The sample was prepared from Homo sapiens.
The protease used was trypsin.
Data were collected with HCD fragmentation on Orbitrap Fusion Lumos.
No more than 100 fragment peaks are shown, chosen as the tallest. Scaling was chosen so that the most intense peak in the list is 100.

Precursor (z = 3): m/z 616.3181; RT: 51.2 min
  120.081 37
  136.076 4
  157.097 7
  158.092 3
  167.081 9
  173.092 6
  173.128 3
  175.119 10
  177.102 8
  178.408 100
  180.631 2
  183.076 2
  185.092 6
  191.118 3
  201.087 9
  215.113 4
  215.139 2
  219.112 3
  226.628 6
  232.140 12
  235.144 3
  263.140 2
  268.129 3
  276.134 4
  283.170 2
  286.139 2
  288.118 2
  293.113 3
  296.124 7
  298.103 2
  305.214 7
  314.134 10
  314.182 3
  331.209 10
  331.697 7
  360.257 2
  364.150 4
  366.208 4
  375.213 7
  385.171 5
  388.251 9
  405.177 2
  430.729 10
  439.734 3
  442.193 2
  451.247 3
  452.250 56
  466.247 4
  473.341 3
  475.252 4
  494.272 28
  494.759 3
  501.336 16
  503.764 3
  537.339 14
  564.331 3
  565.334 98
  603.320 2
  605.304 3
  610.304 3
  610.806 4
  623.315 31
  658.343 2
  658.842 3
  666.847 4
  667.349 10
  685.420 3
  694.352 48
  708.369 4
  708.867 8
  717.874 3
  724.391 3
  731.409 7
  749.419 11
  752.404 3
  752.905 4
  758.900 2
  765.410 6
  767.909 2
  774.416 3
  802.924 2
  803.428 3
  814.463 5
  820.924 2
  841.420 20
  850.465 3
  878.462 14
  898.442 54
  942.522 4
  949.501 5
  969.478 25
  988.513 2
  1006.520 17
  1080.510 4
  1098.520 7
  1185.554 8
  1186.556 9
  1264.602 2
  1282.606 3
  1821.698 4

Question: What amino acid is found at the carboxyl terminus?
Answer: Residue: arginine (R).

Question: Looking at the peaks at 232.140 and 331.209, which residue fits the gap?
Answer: gap=99.069; residue=valine (V); residue mass=99.068

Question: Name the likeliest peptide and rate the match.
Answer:
1. [TMTpro]-M[Oxidation]LPSEAGFAEYVGR (99%)

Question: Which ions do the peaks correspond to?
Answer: 120.081 (immonium F), 136.076 (immonium Y), 157.097 (int(VG)), 158.092 (y1-NH3), 167.081 (int(PS-H2O)), 173.092 (int(EA-CO)), 175.119 (y1), 183.076 (int(EA-H2O)), 185.092 (int(PS)), 191.118 (int(FA-CO)), 201.087 (int(EA)), 215.113 (y2-NH3), 219.112 (int(FA)), 232.140 (y2), 235.144 (int(YV-CO)), 263.140 (int(YV)), 276.134 (int(AGF)), 288.118 (int(SEA)), 293.113 (int(EY)), 296.124 (int(PSE-H2O)), 305.214 (whole tag), 314.134 (int(PSE)), 314.182 (y3-NH3), 331.209 (y3), 364.150 (int(AEY)), 385.171 (int(PSEA)), 405.177 (int(EAGF)), 442.193 (int(PSEAG)), 452.250 (b1), 494.272 (y4), 501.336 (b2-CH4SO), 537.339 (a2), 565.334 (b2), 605.304 (y5-H2O), 623.315 (y5), 685.420 (b4-CH4SO), 694.352 (y6), 731.409 (b4-H2O), 749.419 (b4), 814.463 (b5-CH4SO), 841.420 (y7), 850.465 (a5), 878.462 (b5), 898.442 (y8), 942.522 (b7-CH4SO), 949.501 (b6), 969.478 (y9), 988.513 (b7-H2O), 1006.520 (b7), 1080.510 (y10-H2O), 1098.520 (y10), 1185.554 (y11), 1186.556 (y11 M+1), 1264.602 (y12-H2O), 1282.606 (y12)

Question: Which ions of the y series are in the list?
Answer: y1, y2, y3, y4, y5, y6, y7, y8, y9, y10, y11 and y12.

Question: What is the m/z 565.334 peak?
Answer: The peak at m/z 565.334 comes from b2, that is, the first 2 residues (ML), charge 1+.

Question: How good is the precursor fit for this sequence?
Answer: The m/z calculates to 616.3158, so the error is +3.7 ppm.

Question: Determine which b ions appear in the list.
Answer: b1, b2, b4, b5, b6 and b7.